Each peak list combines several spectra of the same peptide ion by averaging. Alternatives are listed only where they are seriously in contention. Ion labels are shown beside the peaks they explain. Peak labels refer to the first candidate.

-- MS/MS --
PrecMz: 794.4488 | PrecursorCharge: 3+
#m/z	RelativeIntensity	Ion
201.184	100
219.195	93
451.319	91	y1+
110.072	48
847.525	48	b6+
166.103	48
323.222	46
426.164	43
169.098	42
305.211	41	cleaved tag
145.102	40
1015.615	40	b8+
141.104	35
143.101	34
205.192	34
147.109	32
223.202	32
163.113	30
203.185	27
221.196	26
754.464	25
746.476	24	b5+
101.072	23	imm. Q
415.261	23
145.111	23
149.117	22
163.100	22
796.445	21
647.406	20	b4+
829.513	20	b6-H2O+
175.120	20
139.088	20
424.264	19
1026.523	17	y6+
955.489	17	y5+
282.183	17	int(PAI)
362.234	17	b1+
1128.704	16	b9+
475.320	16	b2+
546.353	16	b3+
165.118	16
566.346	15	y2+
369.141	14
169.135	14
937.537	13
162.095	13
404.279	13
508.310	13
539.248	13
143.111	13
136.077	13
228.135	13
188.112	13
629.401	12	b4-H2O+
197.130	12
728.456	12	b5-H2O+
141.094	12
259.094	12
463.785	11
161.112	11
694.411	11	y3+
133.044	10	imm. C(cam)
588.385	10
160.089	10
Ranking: {"(itraq8)-GIATVTPAIVQAC(cam)TQDK(itraq8)": "99%"}
Chemical formula: C89[13C]14H177N27[15N]2O32S
Share of listed intensity explained: 30%
Protein: Acid stress chaperone HdeA (hdeA, P0AES9)
Species: Escherichia coli

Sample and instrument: Source species: Escherichia coli. The data were collected using HCD fragmentation.